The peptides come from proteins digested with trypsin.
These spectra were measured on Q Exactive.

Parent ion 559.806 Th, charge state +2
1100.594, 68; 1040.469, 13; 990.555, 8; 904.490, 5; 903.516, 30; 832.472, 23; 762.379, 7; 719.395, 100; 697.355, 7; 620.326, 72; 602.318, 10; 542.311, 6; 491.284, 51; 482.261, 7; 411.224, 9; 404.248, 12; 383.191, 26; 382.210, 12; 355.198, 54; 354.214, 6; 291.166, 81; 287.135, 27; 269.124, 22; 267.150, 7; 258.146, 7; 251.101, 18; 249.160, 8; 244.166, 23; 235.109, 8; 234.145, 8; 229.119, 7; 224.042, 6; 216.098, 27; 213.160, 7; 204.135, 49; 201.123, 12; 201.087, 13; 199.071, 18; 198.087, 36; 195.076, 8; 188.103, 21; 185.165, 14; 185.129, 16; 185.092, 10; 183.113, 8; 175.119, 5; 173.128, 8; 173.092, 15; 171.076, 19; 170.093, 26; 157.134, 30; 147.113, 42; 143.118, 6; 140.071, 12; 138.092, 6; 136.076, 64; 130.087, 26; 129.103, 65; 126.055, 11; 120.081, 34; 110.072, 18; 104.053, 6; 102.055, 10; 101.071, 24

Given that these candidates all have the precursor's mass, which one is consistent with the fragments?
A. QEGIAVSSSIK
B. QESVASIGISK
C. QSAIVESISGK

Candidate C.

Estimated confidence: 0.99
Fragment matches: 719.395 [y7], 291.166 [y3], 620.326 [y6], 129.103 [y1-H2O], 491.284 [y5], 204.135 [y2], 147.113 [y1], 198.087 [b2-H2O], 903.516 [y9], 157.134 [internal AI-CO], 216.098 [b2], 287.135 [b3], 383.191 [b4-NH3], 130.087 [y1-NH3], 101.071 [a1], 832.472 [y8], 269.124 [b3-H2O], 188.103 [a2], 199.071 [b2-NH3], 185.129 [internal AI], 185.165 [internal IV-CO], 404.248 [y4], 201.123 [internal SI], 382.210 [b4-H2O], 602.318 [y6-H2O], 102.055 [imm(E)], 183.113 [internal SI-H2O], 990.555 [y10], 173.128 [internal SI-CO], 482.261 [b5-NH3], 229.119 [internal VE], 258.146 [internal ISG], 213.160 [internal IV], 697.355 [b7-H2O]